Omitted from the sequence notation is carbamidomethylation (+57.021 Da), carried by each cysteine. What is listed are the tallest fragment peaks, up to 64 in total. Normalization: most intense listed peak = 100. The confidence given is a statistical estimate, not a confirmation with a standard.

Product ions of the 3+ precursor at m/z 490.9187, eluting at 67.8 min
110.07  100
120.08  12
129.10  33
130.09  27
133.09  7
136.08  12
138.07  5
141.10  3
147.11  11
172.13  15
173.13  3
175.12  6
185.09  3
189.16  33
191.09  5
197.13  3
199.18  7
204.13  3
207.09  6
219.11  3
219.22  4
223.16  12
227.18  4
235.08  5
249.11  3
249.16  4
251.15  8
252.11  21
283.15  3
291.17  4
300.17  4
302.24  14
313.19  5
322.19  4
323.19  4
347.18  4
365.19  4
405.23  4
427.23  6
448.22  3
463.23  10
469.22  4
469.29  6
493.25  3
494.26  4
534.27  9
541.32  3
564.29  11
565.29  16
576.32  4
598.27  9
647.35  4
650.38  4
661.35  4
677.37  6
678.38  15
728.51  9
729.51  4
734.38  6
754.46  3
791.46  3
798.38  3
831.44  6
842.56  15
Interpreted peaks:
175.12  y1 +R
322.19  y2 +F
469.22  y3 +M[+15.9949]
598.27  y4 +E
798.38  y6 +SL
448.22  y7 2+ +P
300.17  b2 +GK[+114.0429]
463.23  b3 +Y
576.32  b4 +L
405.23  y3-CH4SO
534.27  y4-CH4SO
647.35  y5-CH4SO
734.38  y6-CH4SO
831.44  y7-CH4SO
493.25  b8-NH3 2+
120.08  F immonium
136.08  Y immonium
Leading candidate: GK[+114.0429]YLPSLEM[+15.9949]FR
Certainty: good, 90%
Calculated mass: 1469.7337 Da; Mass error: +0.4 ppm; Matched intensity: 18%; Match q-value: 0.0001; Observed mass: 1469.734 Da

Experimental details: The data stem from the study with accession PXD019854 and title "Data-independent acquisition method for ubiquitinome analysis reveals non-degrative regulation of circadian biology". Organism(s): Homo sapiens. The sample: strain: U2OS; material: cells; treatment: MG132 (proteasome inhibitor); dose: 10 µM; time: 4 h; medium: DMEM with 10% fetal bovine serum; extract: diGly (K-ε-GG) antibody enrichment; fraction: pool P1. Enzyme: trypsin. The measurements used Q Exactive as the mass spectrometer and HCD for fragmentation.